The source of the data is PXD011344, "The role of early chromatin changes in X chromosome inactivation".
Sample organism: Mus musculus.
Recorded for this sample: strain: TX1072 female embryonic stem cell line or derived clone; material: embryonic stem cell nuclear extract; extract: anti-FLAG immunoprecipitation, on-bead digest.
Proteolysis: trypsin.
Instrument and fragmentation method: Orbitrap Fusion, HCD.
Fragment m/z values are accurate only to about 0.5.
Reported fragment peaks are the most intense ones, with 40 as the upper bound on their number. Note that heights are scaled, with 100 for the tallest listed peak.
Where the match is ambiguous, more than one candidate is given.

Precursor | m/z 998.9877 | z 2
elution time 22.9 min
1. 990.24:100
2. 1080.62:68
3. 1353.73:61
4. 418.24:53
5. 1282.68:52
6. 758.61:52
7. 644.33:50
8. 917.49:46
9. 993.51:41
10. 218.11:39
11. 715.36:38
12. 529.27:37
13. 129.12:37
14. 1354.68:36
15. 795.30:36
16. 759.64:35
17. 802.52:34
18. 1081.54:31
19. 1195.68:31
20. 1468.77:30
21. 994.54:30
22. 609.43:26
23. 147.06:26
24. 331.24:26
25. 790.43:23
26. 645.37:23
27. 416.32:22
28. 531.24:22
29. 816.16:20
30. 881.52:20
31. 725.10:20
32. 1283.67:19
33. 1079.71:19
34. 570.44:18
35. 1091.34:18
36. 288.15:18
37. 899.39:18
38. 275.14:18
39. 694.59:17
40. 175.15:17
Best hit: KSAELDASDSSSSSNLSLAK, 0.99
Mods: none
Elemental formula: C80H137N23O36
Calculated monoisotopic mass: 1995.9597 Da
Mass error: +0.6 ppm
Bond coverage: 14 of 19
Protein's organism: Mus musculus
Observed mass: 1995.961 Da
Marked peaks:
| m/z | ion |
|---|---|
| 147.06 | y1 +K |
| 218.11 | y2 +A |
| 331.24 | y3 +L |
| 418.24 | y4 +S |
| 531.24 | y5 +L |
| 645.37 | y6 +N |
| 993.51 | y10 |
| 1080.62 | y11 +S |
| 1195.68 | y12 +D |
| 1282.68 | y13 +S |
| 1353.73 | y14 +A |
| 1468.77 | y15 +D |
| 416.32 | b4 |
| 529.27 | b5 +L |
| 644.33 | b6 +D |
| 715.36 | b7 +A |
| 802.52 | b8 +S |
| 917.49 | b9 +D |
| 1091.34 | b11 +SS |
| 790.43 | b16 2+ |
| 129.12 | y1-H2O |
| 899.39 | b9-H2O |
| 881.52 | b18-H2O 2+ |
| 990.24 | p-H2O 2+ |
| 994.54 | y10 isotope |
| 1081.54 | y11 isotope |
| 1283.67 | y13 isotope |
| 1354.68 | y14 isotope |